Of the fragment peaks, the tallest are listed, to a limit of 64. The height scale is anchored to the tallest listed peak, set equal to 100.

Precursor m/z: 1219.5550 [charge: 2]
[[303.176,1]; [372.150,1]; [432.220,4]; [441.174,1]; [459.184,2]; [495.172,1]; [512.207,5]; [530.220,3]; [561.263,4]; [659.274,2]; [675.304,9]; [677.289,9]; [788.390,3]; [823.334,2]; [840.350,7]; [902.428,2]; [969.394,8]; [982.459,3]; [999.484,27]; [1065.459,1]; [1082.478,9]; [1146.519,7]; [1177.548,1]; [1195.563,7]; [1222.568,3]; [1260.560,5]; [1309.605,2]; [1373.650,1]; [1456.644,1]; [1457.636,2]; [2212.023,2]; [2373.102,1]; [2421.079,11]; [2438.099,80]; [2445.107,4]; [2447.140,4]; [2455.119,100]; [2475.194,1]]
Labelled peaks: 303.176 [y2 +QR]; 432.220 [y3 +E]; 561.263 [y4 +E]; 675.304 [y5 +N]; 788.390 [y6 +L]; 902.428 [y7 +N]; 999.484 [y8 +P]; 1146.519 [y9 +M[+15.9949]]; 372.150 [b3 +DQQ]; 459.184 [b4 +S]; 530.220 [b5 +A]; 677.289 [b6 +F]; 840.350 [b7 +Y]; 969.394 [b8 +E]; 1082.478 [b9 +I]; 1195.563 [b10 +L]; 982.459 [y8-NH3]; 441.174 [b4-H2O]; 512.207 [b5-H2O]; 659.274 [b6-H2O]; 1065.459 [b9-NH3]; 1177.548 [b10-H2O]; 2438.099 [prec]
Proposed peptide: DQQSAFYEILN[-17.0265]M[+15.9949]PNLNEEQR - 70%
Observed mass: 2437.095 Da

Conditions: Organism of origin: Homo sapiens. The study asks how hypoxia promotes glycolysis beyond HIF-1-driven transcription of glycolytic enzymes. Rate-limiting glycolytic enzymes were immunoprecipitated from Caco-2 intestinal epithelial cells kept in normoxia or hypoxia (1% O2), and their interactomes were analysed by mass spectrometry. Experimental condition: strain: Caco-2; material: cells. The peptides come from proteins digested with trypsin. Instrument for these spectra: Q Exactive. Fragment peaks have been charge-reduced to 1+ wherever their charge could be determined.